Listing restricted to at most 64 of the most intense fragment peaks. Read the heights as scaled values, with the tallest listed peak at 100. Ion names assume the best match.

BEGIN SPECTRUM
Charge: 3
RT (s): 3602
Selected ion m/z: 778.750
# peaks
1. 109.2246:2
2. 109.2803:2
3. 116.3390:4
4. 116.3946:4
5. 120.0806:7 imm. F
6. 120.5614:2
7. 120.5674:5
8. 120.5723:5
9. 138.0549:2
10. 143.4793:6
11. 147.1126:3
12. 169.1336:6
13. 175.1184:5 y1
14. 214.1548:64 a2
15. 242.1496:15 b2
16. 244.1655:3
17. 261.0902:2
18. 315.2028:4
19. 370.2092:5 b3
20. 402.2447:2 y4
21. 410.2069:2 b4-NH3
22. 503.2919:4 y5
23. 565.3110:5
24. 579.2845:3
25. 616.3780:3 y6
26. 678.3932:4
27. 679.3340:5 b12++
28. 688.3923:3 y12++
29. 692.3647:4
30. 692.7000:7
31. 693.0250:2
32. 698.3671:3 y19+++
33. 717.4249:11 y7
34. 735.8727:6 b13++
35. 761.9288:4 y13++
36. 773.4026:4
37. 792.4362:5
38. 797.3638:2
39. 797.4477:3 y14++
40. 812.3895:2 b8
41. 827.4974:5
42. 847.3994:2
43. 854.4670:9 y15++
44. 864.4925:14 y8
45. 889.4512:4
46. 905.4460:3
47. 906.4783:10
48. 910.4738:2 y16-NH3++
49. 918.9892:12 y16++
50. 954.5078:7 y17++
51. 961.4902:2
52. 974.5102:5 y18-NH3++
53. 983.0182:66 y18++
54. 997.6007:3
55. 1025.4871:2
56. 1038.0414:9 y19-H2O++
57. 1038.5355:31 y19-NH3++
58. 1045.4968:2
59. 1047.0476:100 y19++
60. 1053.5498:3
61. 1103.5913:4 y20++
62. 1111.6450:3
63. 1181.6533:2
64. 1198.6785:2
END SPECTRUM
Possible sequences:
1) [Carbamidomethyl]-AIQGAENAFRQNLFTLTAGVR, 0.80

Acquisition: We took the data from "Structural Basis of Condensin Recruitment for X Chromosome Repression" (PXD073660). The origin of the sample is Caenorhabditis elegans. Experimental condition: treatment: BS3 cross-linking; dose: 0.5 mM BS3; extract: in-gel trypsin digest of cross-linked bands. Enzyme used for proteolysis: trypsin. The instrument in this experiment was Orbitrap Ascend.